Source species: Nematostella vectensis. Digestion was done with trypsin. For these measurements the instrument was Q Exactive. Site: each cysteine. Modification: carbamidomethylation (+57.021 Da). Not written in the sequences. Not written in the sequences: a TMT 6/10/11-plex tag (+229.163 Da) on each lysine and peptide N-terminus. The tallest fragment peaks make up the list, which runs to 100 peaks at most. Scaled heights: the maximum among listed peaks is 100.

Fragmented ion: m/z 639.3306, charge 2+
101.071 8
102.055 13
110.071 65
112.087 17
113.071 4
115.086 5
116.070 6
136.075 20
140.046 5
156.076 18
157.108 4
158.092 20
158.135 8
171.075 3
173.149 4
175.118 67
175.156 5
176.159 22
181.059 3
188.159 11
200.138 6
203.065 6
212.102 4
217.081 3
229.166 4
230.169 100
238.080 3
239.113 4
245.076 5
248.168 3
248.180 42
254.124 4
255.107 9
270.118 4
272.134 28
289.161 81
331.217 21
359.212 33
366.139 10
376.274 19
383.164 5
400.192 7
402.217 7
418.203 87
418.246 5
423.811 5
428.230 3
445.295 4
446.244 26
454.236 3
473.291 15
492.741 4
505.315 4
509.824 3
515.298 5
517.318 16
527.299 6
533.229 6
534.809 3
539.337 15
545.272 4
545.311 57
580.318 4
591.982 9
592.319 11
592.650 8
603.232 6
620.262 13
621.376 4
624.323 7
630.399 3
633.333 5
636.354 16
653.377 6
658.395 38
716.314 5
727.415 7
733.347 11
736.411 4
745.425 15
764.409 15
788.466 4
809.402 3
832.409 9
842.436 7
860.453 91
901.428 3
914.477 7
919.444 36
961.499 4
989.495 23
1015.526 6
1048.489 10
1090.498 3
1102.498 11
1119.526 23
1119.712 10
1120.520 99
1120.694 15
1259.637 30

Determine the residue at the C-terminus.
R = arginine.

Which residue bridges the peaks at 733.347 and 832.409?
The spacing comes out at 99.062. That corresponds to valine (V), residue mass 99.068.

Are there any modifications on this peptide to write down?
None.

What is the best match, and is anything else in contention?
ESVISDENR 0.99

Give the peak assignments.
175.118: y1 | 289.161: y2 | 418.203: y3 | 533.229: y4 | 620.262: y5 | 733.347: y6 | 832.409: y7 | 919.444: y8 | 359.212: b1 | 446.244: b2 | 545.311: b3 | 658.395: b4 | 745.425: b5 | 860.453: b6 | 989.495: b7 | 157.108: y1-H2O | 158.092: y1-NH3 | 272.134: y2-NH3 | 400.192: y3-H2O | 603.232: y5-NH3 | 716.314: y6-NH3 | 901.428: y8-H2O | 428.230: b2-H2O | 527.299: b3-H2O | 727.415: b5-H2O | 842.436: b6-H2O | 331.217: a1 | 418.246: a2 | 517.318: a3 | 630.399: a4 | 961.499: a7 | 203.065: int(SD) | 217.081: int(DE-CO) | 245.076: int(DE) | 102.055: imm E | 112.087: imm R-NH3 | 230.169: cleaved tag

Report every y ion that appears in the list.
y1, y2, y3, y4, y5, y6, y7 and y8.

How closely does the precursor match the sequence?
The calculated m/z comes out at 639.3304, for an error of +0.4 ppm.